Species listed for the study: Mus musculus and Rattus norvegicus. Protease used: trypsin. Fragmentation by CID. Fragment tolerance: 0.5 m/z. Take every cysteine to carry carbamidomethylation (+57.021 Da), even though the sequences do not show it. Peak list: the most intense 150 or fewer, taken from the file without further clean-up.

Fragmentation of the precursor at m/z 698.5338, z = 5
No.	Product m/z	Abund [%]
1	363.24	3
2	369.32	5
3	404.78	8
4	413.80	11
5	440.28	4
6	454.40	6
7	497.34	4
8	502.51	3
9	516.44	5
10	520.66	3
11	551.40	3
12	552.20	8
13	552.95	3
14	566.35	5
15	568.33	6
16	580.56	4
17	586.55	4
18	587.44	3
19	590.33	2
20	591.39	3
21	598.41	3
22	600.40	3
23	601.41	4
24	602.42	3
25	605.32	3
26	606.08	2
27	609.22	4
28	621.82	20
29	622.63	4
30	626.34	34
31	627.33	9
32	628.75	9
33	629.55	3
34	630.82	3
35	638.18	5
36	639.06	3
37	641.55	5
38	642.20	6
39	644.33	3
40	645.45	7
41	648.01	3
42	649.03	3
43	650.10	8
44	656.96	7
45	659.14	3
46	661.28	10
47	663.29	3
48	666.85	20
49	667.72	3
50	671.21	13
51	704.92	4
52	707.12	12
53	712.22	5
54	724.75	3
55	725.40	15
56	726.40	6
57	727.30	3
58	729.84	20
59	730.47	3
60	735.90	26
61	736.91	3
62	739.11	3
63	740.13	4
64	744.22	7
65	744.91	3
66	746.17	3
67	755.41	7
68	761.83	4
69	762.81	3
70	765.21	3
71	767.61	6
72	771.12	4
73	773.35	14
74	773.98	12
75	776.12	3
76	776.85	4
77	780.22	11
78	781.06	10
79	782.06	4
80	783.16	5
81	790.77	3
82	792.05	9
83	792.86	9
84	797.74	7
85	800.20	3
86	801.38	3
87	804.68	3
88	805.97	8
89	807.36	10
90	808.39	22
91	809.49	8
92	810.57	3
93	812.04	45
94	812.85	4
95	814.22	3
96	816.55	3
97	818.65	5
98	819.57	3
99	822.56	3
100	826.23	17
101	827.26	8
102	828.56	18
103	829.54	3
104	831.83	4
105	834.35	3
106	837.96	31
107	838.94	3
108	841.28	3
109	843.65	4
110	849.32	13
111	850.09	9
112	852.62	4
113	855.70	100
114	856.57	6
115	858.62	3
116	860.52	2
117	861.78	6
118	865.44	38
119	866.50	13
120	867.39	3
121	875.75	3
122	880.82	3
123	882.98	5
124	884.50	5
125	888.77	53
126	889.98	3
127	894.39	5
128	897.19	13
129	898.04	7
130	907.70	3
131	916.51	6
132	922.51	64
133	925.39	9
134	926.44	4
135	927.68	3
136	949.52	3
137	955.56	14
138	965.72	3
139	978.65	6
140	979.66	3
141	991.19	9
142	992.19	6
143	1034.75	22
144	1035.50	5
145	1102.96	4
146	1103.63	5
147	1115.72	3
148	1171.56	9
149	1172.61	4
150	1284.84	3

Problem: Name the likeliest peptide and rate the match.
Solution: RPDAGEVTVMDLHSGGVAHFHCHLGYELQGAK
Certainty: very high
Other contenders: none found

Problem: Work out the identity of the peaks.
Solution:
mz,ion
404.78,y7++ or b8-H2O++
413.80,b8++
440.28,b4
626.34,b6
645.45,y6
661.28,y18+++
707.12,y12++
725.40,b7
726.40,b7 isotope
735.90,y20+++
792.05,b22+++
808.39,y7
809.49,y7 isotope
812.04,b16++
837.96,b23+++
855.70,y23+++
865.44,y8
866.50,y8 isotope
888.77,y24+++
897.19,b18++
922.51,y25+++
925.39,b9
926.44,b9 isotope
991.19,y18++
1034.75,y19++
1171.56,b11
1172.61,b11 isotope

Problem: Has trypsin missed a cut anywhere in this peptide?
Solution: Missed cleavages: none.

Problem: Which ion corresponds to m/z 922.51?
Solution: The peak at m/z 922.51 is the ion y25+++, which here means the last 25 residues (TVMDLHSGGVAHFHCHLGYELQGAK), charge 3+.

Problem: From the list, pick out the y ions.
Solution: y6, y7, y8, y12, y18, y19, y20, y23, y24 and y25.

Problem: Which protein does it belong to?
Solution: Seizure 6-like protein (Sez6l, Q6P1D5, Mus musculus), residues 338 to 369.